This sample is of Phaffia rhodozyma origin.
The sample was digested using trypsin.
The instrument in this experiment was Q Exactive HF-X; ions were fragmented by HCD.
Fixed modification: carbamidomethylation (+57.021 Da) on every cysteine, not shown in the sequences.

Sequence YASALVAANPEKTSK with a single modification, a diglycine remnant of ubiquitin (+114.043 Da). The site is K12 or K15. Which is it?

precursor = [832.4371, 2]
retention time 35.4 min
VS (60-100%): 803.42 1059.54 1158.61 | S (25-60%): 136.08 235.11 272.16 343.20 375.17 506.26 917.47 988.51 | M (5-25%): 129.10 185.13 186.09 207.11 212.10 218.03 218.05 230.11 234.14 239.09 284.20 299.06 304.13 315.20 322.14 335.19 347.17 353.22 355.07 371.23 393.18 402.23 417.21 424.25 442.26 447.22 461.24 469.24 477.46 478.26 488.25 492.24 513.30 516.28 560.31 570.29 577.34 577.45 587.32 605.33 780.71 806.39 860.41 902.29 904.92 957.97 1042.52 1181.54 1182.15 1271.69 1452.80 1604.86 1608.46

The modified residue is K12: YASALVAANPEK[GG]TSK. Take y2 at 234.14 and y3 at 335.19: this evidence fits K12 and not K15.

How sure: 99%
Annotation: 234.14 y2 +SK | 335.19 y3 +T | 803.42 y6 +PEK[GG] | 917.47 y7 +N | 988.51 y8 +A | 1059.54 y9 +A | 1158.61 y10 +V | 1271.69 y11 +L | 235.11 b2 +YA | 322.14 b3 +S | 393.18 b4 +A | 506.26 b5 +L | 605.33 b6 +V | 129.10 y1-H2O | 560.31 y4-NH3 | 1042.52 y9-NH3 | 304.13 b3-H2O | 375.17 b4-H2O | 488.25 b5-H2O | 587.32 b6-H2O | 207.11 a2 | 478.26 a5 | 185.13 int(AL) | 186.09 int(AN) | 212.10 int(NP) | 230.11 int(ASA) | 272.16 int(SAL) | 284.20 int(ALV) | 343.20 int(ASAL) | 371.23 int(SALV) | 469.24 int(PEK[GG]) | 570.29 int(PEK[GG]T) | 136.08 Y immonium